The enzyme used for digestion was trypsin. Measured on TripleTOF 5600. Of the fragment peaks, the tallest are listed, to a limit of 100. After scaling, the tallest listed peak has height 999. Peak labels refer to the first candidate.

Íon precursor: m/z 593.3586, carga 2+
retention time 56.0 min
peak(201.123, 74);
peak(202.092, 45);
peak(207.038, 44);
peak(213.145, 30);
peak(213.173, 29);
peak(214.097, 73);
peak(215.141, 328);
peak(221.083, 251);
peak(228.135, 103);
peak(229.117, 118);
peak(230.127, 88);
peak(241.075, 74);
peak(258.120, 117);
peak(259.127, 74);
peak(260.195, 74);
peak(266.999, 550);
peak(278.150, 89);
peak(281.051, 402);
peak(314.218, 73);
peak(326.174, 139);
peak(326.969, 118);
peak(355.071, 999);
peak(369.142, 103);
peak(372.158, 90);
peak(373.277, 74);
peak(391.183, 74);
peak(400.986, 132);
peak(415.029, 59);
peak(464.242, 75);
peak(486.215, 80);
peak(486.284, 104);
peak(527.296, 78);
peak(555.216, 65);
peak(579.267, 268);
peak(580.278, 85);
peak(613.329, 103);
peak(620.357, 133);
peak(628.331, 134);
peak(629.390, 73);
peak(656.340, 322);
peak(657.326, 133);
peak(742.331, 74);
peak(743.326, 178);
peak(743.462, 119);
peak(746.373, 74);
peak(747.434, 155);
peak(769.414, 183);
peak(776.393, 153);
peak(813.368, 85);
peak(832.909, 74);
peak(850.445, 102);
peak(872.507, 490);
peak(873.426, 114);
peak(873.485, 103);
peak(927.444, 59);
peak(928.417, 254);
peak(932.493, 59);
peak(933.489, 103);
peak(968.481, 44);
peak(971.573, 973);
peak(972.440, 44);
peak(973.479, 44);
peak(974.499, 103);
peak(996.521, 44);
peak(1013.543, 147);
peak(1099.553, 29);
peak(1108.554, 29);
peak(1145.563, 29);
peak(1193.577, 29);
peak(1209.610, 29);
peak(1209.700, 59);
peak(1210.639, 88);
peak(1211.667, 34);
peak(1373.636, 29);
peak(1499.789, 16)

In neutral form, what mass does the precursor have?
1184.703 Da, which is the difference m/z − 1.00728 multiplied by 2.

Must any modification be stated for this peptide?
No, none to report.

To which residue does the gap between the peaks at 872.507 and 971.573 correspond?
The observed gap, 99.066, agrees with the residue mass of valine (V), 99.068.

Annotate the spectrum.
260.195 = y2; 373.277 = y3; 743.462 = y6; 872.507 = y7; 971.573 = y8; 486.284 = y8²⁺; 215.141 = b2; 486.215 = VEEQ internal

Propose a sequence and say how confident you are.
TIVEEQLILK, 95%

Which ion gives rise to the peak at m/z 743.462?
The annotation at m/z 743.462 is y6, which stands for the last 6 residues (EQLILK), charge 1+.

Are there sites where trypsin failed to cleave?
No site was missed.

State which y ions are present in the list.
y2, y3, y6, y7 and y8.